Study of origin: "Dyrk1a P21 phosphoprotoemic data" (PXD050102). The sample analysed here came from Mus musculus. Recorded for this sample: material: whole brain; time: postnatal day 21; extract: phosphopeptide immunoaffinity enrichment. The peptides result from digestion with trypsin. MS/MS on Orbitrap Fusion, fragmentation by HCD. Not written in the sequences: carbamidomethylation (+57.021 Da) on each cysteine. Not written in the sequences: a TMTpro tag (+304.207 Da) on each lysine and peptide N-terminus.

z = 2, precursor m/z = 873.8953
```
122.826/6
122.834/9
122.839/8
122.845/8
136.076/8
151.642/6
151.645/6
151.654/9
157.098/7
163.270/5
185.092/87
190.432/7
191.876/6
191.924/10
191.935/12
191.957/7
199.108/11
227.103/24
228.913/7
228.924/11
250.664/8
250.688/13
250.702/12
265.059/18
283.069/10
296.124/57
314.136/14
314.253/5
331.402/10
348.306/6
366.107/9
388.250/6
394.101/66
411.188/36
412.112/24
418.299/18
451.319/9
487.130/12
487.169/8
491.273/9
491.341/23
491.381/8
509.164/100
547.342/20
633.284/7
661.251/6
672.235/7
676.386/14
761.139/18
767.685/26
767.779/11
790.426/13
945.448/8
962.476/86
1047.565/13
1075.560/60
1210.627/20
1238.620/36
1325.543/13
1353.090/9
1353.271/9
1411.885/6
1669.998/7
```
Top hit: LEENGDLYPES[Phospho]P
Conf.: 99%
PTMs: phosphorylation on S11
Molecular formula: C67[13C]7H113N14[15N]2O30P
Monoisotopic mass: 1745.7722 Da
Precursor mass error: +2.2 ppm
Explained intensity: 61%
Cleavages seen: 9 of 11
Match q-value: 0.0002
Stretches of unproven order: G5-D6, S11-P12
Peak identities: 283.069 (y2); 412.112 (y3); 509.164 (y4); 418.299 (b1); 547.342 (b2); 676.386 (b3); 790.426 (b4); 962.476 (b6); 1075.560 (b7); 1238.620 (b8); 185.092 (y2-H3PO4); 265.059 (y2-H2O); 314.136 (y3-H3PO4); 394.101 (y3-H2O); 411.188 (y4-H3PO4); 945.448 (b6-NH3); 1047.565 (a7); 1210.627 (a8); 199.108 (internal PE-CO); 227.103 (internal PE); 136.076 (imm(Y))